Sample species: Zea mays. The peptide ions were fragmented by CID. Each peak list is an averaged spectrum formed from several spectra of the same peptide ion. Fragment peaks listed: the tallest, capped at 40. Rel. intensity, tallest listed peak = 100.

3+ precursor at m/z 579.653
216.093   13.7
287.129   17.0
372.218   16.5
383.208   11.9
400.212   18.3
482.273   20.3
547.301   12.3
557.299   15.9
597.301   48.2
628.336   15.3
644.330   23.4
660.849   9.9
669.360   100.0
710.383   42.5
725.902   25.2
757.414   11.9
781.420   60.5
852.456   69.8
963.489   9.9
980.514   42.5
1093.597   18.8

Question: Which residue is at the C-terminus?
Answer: R, that is, arginine.

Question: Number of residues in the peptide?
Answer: 17 residues long.

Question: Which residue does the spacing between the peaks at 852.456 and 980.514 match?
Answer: A gap of 128.058 fits glutamine (Q), residue mass 128.059.

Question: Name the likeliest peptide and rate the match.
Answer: TGGALPFLQAAIDVAHR
Est. probability: 99%

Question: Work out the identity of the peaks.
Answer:
383.208 y3
482.273 y4
597.301 y5
710.383 y6
781.420 y7
852.456 y8
980.514 y9
1093.597 y10
547.301 y10 2+
669.360 y12 2+
725.902 y13 2+
216.093 b3
287.129 b4
400.212 b5
644.330 b7
757.414 b8
963.489 y9-NH3
660.849 y12-NH3 2+
372.218 a5
557.299 PFLQA internal
628.336 PFLQAA internal

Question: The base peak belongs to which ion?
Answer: What appears at m/z 669.360 is y12 2+, namely the last 12 residues (PFLQAAIDVAHR), charge 2+.

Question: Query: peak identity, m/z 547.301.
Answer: That peak, m/z 547.301, is y10 2+: the last 10 residues (LQAAIDVAHR), charge 2+.